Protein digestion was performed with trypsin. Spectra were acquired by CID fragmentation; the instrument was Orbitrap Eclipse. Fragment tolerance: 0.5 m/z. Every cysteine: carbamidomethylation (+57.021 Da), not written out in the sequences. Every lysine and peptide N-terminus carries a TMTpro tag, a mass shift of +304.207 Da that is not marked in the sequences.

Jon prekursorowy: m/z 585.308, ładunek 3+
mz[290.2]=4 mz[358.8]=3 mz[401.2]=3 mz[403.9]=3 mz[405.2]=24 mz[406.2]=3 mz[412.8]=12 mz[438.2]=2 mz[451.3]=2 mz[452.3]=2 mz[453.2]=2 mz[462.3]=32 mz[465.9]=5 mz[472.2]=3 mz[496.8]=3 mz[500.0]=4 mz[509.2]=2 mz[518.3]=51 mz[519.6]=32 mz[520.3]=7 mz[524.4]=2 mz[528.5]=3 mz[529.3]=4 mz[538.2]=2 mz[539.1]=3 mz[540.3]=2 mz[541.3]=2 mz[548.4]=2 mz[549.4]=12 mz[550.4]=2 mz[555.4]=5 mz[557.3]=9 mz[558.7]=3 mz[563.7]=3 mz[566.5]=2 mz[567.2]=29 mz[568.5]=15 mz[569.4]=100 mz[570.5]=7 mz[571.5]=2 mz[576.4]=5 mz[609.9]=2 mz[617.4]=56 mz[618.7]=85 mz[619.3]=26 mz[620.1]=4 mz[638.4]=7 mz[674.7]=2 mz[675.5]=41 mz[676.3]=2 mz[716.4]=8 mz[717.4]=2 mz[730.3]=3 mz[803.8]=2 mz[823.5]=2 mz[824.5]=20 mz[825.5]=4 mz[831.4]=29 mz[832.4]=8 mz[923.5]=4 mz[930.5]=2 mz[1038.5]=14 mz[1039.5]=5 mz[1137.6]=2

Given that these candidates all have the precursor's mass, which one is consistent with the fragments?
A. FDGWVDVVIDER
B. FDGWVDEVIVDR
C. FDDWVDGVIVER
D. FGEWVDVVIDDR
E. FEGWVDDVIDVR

Final answer: D, FGEWVDVVIDDR. Count the b and y ions that match: 3 for A, 4 for B, 2 for C, 17 for D and 11 for E.

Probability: 0.99
Interpreted peaks:
y2: 290.2
y6²⁺: 358.8
y3: 405.2
y3 isotope: 406.2
b4²⁺: 412.8
b5²⁺: 462.3
y8²⁺: 465.9
y4: 518.3
b6²⁺: 519.6
y9²⁺: 558.7
b7²⁺: 569.4
y5: 617.4
b8²⁺: 618.7
b3: 638.4
b9²⁺: 675.5
y6: 716.4
y6 isotope: 717.4
b4: 824.5
b4 isotope: 825.5
y7: 831.4
y7 isotope: 832.4
b5: 923.5
y8: 930.5
b6: 1038.5
b6 isotope: 1039.5
b7: 1137.6